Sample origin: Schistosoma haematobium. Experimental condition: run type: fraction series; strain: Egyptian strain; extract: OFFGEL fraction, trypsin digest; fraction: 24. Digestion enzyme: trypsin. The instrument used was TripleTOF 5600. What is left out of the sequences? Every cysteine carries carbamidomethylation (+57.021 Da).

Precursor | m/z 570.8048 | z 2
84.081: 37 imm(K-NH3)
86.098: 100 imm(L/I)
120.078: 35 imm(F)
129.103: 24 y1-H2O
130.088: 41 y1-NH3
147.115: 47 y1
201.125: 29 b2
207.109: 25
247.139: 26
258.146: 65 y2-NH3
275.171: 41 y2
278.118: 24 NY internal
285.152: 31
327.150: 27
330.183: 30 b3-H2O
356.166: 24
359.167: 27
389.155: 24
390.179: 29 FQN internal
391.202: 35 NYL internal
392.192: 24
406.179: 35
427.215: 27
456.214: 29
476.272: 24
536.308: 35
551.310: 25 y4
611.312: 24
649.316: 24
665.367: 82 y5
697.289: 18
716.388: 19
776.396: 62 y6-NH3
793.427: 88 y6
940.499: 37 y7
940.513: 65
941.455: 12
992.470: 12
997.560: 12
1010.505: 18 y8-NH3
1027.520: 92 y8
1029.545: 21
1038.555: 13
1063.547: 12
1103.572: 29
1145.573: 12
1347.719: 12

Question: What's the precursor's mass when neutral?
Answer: The expression (m/z − 1.00728) × 2 evaluates to 1139.595 Da.

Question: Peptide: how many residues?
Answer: 9 amino acid residues.

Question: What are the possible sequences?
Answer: {"LSFQNYLQK": "high"}